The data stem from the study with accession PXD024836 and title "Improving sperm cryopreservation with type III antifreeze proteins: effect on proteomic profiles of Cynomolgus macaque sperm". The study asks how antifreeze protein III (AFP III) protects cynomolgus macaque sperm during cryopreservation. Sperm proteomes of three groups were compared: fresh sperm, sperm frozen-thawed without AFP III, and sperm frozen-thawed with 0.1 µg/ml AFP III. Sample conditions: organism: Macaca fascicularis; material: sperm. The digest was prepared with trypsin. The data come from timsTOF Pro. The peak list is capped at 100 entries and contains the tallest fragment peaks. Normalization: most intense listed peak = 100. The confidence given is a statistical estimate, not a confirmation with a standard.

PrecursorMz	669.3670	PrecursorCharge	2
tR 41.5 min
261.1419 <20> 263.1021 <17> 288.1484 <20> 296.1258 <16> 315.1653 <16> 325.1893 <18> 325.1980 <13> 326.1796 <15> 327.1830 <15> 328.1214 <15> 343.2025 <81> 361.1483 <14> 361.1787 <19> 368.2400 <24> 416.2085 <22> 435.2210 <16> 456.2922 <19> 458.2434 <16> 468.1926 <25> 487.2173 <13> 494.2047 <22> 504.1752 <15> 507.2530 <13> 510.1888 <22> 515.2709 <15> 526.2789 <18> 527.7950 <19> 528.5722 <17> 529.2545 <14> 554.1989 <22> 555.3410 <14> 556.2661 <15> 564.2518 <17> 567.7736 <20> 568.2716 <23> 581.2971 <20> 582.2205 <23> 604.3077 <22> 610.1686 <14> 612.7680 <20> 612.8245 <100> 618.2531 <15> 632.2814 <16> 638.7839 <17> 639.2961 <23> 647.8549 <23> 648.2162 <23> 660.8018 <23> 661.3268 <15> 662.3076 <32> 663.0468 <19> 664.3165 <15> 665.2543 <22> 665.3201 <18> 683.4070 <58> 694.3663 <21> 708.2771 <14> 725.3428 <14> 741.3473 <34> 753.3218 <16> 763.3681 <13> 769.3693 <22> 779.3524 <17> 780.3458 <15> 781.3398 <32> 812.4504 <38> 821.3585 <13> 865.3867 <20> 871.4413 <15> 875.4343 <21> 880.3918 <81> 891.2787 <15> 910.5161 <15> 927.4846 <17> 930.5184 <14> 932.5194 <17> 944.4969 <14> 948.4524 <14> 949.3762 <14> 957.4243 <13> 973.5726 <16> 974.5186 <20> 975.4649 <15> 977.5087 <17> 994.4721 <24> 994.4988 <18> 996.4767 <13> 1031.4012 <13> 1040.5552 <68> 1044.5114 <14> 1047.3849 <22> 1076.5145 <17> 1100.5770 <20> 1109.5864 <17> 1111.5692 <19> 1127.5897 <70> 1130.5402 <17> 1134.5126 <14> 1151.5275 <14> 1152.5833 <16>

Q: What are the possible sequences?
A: LPSLDEQVIPAR
How sure: 0.99
Could also be: n/a

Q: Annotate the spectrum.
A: 612.8245 [y11^2+] | 343.2025 [y3] | 1127.5897 [y10] | 1040.5552 [y9] | 683.4070 [y6] | 812.4504 [y7] | 604.3077 [y11-17^2+] | 456.2922 [y4] | 526.2789 [b5] | 927.4846 [y8] | 977.5087 [b9-18] | 1109.5864 [y10-18] | 326.1796 [y3-17]

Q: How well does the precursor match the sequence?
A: The deviation from the calculated m/z of 669.3748 is -11.7 ppm.

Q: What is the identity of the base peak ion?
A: Identity of m/z 612.8245: y11^2+ - the last 11 residues (PSLDEQVIPAR), charge 2+.

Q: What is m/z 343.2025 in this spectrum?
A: That peak, m/z 343.2025, is y3: the last 3 residues (PAR), charge 1+.

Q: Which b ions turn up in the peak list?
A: b5.